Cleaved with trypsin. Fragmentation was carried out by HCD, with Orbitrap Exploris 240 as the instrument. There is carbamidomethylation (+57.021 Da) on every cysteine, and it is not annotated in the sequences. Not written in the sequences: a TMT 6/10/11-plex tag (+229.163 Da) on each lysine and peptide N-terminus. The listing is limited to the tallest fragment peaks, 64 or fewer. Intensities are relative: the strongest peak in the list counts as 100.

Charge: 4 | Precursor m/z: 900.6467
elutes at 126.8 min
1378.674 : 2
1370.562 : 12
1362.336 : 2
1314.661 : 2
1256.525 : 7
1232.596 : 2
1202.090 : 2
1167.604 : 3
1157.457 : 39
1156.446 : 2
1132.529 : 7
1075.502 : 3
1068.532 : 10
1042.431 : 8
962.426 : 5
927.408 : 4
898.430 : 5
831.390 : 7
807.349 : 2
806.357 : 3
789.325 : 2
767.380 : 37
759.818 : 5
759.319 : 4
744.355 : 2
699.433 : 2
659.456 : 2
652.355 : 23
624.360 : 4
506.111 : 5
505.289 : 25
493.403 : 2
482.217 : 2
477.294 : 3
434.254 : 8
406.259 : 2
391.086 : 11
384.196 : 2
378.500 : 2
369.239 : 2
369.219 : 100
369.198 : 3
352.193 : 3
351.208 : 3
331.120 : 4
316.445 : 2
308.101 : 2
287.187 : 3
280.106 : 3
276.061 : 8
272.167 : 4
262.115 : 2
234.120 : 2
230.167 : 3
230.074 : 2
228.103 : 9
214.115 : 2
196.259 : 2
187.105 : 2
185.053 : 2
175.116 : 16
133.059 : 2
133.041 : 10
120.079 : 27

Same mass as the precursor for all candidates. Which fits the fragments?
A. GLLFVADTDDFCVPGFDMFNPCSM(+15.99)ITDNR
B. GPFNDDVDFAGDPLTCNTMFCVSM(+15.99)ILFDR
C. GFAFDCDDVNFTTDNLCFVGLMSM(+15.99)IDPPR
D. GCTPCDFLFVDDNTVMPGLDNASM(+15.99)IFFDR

Candidate C, GFAFDCDDVNFTTDNLCFVGLMSM(+15.99)IDPPR.

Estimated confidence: 99%
Interpreted peaks:
y(3) 369.22
b(8) 1157.46
b(5) 767.38
imm F 120.08
b(3) 505.29
b(4) 652.36
y(1) 175.12
b(10) 1370.56
int(DCD) 391.09
imm C(cam) 133.04
y(10)-CH4SO 1068.53
b(7) 1042.43
int(DC) 276.06
b(2) 434.25
y(10) 1132.53
y(7) 831.39
b(9) 1256.53
y(8) 962.43
int(DCDD) 506.11
y(8)-CH4SO 898.43
int(TDN) 331.12
y(2) 272.17
a(4) 624.36
b(6) 927.41
y(3)-NH3 352.19
y(3)-H2O 351.21
cleaved tag 230.17
y(11)-CH4SO 1167.60
b(1) 287.19
int(CF-CO) 280.11
y(9) 1075.50
a(3) 477.29
y(12)-CH4SO 1314.66
int(DN) 230.07
y(12) 1378.67
int(NF) 262.12
a(2) 406.26
int(NF-CO) 234.12
y(6) 744.36
int(VN) 214.12
int(CF) 308.10